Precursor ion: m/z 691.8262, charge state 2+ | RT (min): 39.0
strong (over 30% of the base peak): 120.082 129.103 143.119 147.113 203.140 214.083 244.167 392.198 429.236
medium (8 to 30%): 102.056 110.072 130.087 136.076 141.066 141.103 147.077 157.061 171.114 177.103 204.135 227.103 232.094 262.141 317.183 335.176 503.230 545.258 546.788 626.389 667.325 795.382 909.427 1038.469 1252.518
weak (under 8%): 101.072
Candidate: SSGIENGAFQGM(+57.02)K
Match probability: 70%
Alternatives: none of these (30%)
Measured neutral mass: 1381.638 Da
Peak annotations:
147.113 y_1 +K
335.176 y_2 +M(+57.02)
392.198 y_3 +G
667.325 y_5 +FQ
795.382 y_7 +GA
909.427 y_8 +N
1038.469 y_9 +E
232.094 b_3 +SSG
129.103 y_1-H2O
130.087 y_1-NH3
503.230 y_4-NH3
157.061 b_2-H2O
214.083 b_3-H2O
147.077 a_2
143.119 int(GI-CO)
171.114 int(GI)
101.072 immonium Q
102.056 immonium E
120.082 immonium F

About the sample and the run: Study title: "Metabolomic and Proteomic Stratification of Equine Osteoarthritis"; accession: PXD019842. Organism(s): Equus caballus. The sample: material: synovial fluid; extract: ProteoMiner depleted. The proteins underwent trypsin digestion. Mass spectrometer: Q Exactive.